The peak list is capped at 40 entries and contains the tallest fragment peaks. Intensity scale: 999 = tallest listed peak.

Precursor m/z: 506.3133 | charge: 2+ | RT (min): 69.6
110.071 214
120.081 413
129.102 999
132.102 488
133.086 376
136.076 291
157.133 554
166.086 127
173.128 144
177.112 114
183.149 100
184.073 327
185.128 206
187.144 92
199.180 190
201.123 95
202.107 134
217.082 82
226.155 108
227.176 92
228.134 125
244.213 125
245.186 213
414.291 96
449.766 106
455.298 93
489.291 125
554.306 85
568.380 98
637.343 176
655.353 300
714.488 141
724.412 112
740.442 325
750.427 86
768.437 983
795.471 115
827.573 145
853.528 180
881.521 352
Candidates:
1. KPLNLSVGAL, about even
Observed mass: 1010.612 Da
Marked peaks: y1 = 132.102 | b2 = 226.155 | y2-H2O = 185.128

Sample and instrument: The sample was taken from Homo sapiens. Experimental condition: clinical group: metastatic ovarian cancer; extract: HLA class I immunopeptidome. Proteolytic digestion was not part of the sample preparation. The mass spectrometer used was Orbitrap Eclipse, with HCD as the fragmentation method.